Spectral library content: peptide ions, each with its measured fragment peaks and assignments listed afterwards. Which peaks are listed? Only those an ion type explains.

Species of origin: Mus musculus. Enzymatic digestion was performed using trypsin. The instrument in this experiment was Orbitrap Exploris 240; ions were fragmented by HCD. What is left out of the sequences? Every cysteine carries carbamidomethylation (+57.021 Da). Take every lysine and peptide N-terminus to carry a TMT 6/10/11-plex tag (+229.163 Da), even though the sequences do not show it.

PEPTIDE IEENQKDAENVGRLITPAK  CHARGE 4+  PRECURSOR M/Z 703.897
{230.166, 1000} cleaved tag; {272.682, 150} y3²⁺; {315.254, 263} a1; {343.248, 187} b1; {376.269, 362} y1; {447.304, 115} y2;
{472.289, 190} b2; {544.357, 900} y3; {601.333, 230} b3; {645.403, 487} y4; {648.005, 186} b13³⁺; {648.343, 335} b13³⁺ iso1;
{649.401, 172} y10²⁺; {658.355, 392} b7²⁺; {658.858, 465} b7²⁺ iso1; {693.871, 135} b8²⁺; {715.369, 178} b4; {749.438, 516} y12²⁺;
{758.484, 135} y5; {815.410, 311} b10²⁺; {871.561, 144} y6; {962.996, 125} b13-NH3²⁺
Estimated probability: 0.99

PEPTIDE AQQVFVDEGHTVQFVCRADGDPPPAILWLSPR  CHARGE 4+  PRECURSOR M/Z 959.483
{110.070, 522} Imm-H; {120.079, 214} Imm-F; {159.089, 65} Imm-W; {167.090, 53} internal GH-CO; {175.116, 48} y1; {195.085, 78} internal GH;
{230.166, 139} cleaved tag; {255.141, 50} y2-NH3; {301.203, 51} b1; {429.259, 88} b2; {529.322, 41} a3; {557.316, 284} b3;
{575.332, 53} y10²⁺; {628.388, 49} a4; {656.383, 338} b4; {658.356, 56} y5; {670.833, 87} b10²⁺; {712.352, 45} b11-H2O²⁺;
{721.353, 77} b11²⁺; {721.855, 86} b11²⁺ iso1; {761.882, 41} b12-H2O²⁺; {771.439, 56} y6; {803.447, 245} b5; {863.737, 43} b21³⁺;
{902.516, 111} b6; {1017.539, 233} b7; {1052.606, 175} y9; {1146.577, 119} b8; {1149.663, 64} y10; {1150.660, 67} y10 iso1;
{1203.601, 192} b9; {1229.684, 67} y11-NH3; {1246.708, 1000} y11
Estimated probability: 0.99

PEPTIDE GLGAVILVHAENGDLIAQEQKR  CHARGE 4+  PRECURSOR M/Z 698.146
{110.070, 958} Imm-H; {175.116, 90} y1; {181.106, 92} internal HA-CO; {209.100, 187} internal HA; {209.137, 32} internal VH-CO; {230.166, 94} cleaved tag;
{237.131, 74} internal VH; {330.717, 32} y3²⁺; {457.291, 47} b3; {494.783, 42} y6²⁺; {500.332, 43} a4; {528.326, 377} b4;
{545.345, 63} b9²⁺; {551.324, 34} y7²⁺; {599.399, 98} a5; {607.865, 226} y8²⁺; {613.320, 141} y14³⁺; {627.393, 1000} b5;
{643.399, 33} y3-NH3; {660.425, 55} y3; {665.378, 32} y9²⁺; {693.888, 101} y10²⁺; {712.480, 48} a6; {740.474, 922} b6;
{742.392, 33} y11-NH3²⁺; {750.908, 194} y11²⁺; {772.439, 38} y4-NH3; {788.425, 79} b14²⁺; {806.423, 59} y12-H2O²⁺; {806.920, 80} y12-NH3²⁺;
{815.428, 314} y12²⁺; {825.562, 32} a7; {842.434, 53} y13-NH3²⁺; {850.946, 541} y13²⁺; {853.557, 618} b7; {900.493, 40} y5-NH3;
{910.964, 52} y14-NH3²⁺; {917.522, 53} y5; {919.474, 276} y14²⁺; {952.624, 306} b8; {969.007, 66} y15²⁺; {971.532, 89} y6-NH3;
{988.558, 193} y6; {1101.639, 69} y7; {1214.722, 63} y8; {1386.767, 34} y10; {1500.807, 34} y11; {1629.849, 36} y12
Estimated probability: 0.99

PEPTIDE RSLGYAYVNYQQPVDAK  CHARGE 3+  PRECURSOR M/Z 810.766
{136.074, 750} Imm-Y; {230.167, 401} cleaved tag; {376.270, 379} y1; {434.748, 111} y6-H2O²⁺; {439.251, 120} b6²⁺; {439.753, 134} b6²⁺ iso1;
{447.306, 821} y2; {520.783, 599} b7²⁺; {562.331, 542} y3; {570.316, 283} b8²⁺; {627.334, 717} b9²⁺; {661.397, 245} y4;
{758.449, 1000} y5; {764.384, 99} b11-NH3²⁺; {789.432, 134} b5-NH3; {849.501, 148} a6; {860.467, 164} b6-NH3; {869.482, 231} y6-NH3;
{877.498, 294} b6; {1012.563, 232} a7; {1014.566, 116} y7; {1040.557, 248} b7; {1111.629, 170} a8; {1139.625, 89} b8;
{1253.667, 283} b9; {1388.737, 179} a10; {1416.718, 126} b10
Estimated probability: 0.99

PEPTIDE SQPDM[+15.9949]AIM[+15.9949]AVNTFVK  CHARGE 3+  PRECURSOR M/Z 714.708
{120.079, 96} Imm-F; {191.082, 145} internal M[+15.9949]A-CO; {198.084, 46} internal NT-H2O; {213.084, 57} internal PD; {216.095, 104} internal NT; {219.076, 146} internal M[+15.9949]A;
{230.166, 308} cleaved tag; {261.123, 51} internal IM[+15.9949]; {317.197, 63} b1; {318.143, 73} internal M[+15.9949]AV; {332.159, 56} internal M[+15.9949]AI; {360.117, 233} internal PDM[+15.9949];
{376.270, 641} y1; {417.259, 49} a2; {445.254, 627} b2; {475.337, 561} y2; {622.403, 447} y3; {657.330, 556} b4;
{723.448, 263} y4; {740.365, 136} b5-CH4SO; {804.362, 335} b5; {811.401, 280} b6-CH4SO; {819.479, 103} y5-H2O; {820.464, 167} y5-NH3;
{837.489, 463} y5; {847.404, 163} a6; {857.388, 45} b6-H2O; {875.398, 1000} b6; {919.532, 49} y6-NH3; {924.483, 123} b7-CH4SO;
{936.556, 103} y6; {960.487, 63} a7; {988.481, 266} b7; {1007.593, 72} y7; {1071.516, 58} b8-CH4SO; {1090.627, 75} y8-CH4SO
Estimated probability: 0.99